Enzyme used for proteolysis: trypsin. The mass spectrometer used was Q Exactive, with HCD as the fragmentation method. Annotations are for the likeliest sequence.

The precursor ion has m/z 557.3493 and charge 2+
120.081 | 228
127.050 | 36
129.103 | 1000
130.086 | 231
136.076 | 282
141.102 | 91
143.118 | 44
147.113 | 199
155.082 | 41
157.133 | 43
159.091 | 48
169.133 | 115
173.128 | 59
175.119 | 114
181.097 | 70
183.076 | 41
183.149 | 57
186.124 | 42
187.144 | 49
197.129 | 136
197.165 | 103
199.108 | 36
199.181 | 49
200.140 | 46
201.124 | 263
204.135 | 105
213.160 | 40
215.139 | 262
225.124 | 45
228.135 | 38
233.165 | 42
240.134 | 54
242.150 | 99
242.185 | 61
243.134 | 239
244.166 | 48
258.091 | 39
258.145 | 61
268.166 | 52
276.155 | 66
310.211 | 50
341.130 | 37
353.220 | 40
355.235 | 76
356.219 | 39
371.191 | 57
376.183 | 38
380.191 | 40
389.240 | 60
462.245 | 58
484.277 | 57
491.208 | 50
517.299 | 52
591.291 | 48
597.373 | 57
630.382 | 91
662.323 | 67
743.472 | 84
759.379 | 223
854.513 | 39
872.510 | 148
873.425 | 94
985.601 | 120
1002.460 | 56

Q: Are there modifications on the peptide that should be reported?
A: Nope.

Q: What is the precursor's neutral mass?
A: 1112.684 Da, which is the difference m/z − 1.00728 multiplied by 2.

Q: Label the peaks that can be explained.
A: 129.103 = y1-H2O+; 130.086 = y1-NH3+; 147.113 = y1+; 242.185 = b2+; 258.145 = y2-H2O+; 276.155 = y2+; 353.220 = b3-H2O+; 389.240 = y3+; 517.299 = y4+; 630.382 = y5+; 743.472 = y6+; 872.510 = y7+; 985.601 = y8+

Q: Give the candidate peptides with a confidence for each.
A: KLEILQIEK - confident

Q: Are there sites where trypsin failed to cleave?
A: 1: after K1.

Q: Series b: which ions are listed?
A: b2.

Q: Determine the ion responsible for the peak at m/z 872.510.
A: Peak at m/z 872.510, assigned y7+: the last 7 residues (EILQIEK), charge 1+.